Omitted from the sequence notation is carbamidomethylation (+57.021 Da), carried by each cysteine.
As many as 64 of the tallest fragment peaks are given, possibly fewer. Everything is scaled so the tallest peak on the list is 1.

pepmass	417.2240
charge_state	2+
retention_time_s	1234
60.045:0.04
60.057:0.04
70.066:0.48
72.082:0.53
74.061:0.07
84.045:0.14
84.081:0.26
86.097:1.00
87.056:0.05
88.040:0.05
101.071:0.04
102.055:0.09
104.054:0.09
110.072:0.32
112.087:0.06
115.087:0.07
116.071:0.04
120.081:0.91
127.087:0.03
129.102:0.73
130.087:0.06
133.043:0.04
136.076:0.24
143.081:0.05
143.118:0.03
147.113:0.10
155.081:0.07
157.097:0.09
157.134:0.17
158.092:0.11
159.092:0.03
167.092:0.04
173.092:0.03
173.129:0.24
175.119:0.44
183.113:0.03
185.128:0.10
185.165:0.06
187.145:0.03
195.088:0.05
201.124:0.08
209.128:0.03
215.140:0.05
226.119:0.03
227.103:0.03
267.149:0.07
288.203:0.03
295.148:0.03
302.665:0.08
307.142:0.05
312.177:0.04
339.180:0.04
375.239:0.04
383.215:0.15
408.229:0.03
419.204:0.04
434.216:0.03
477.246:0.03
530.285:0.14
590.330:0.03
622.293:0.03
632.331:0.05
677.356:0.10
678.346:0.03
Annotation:
y(1)	175.119
y(2)	312.177
y(3)	383.215
y(4)	530.285
y(5)	677.356
y(5)^2	339.180
b(2)	157.097
y(1)-NH3	158.092
y(2)-NH3	295.148
a(2)	129.102
immonium V	72.082
immonium H	110.072
immonium R-NH3	112.087
immonium F	120.081
Ranking:
- GVFFAHR [0.98]
Mods: none
Chemical formula: C40H56N12O8
Matched intensity: 44%
Organism: Echinococcus multilocularis
Precursor neutral mass: 832.433 Da
Residues whose order the peaks leave open: G1-V2

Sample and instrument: The origin of the sample is Echinococcus multilocularis. Recorded for this sample: material: metacestode vesicle tissue; method: nanoLC C18, Q Exactive, data-dependent label-free. Proteolysis was carried out with trypsin. Fragmented by HCD.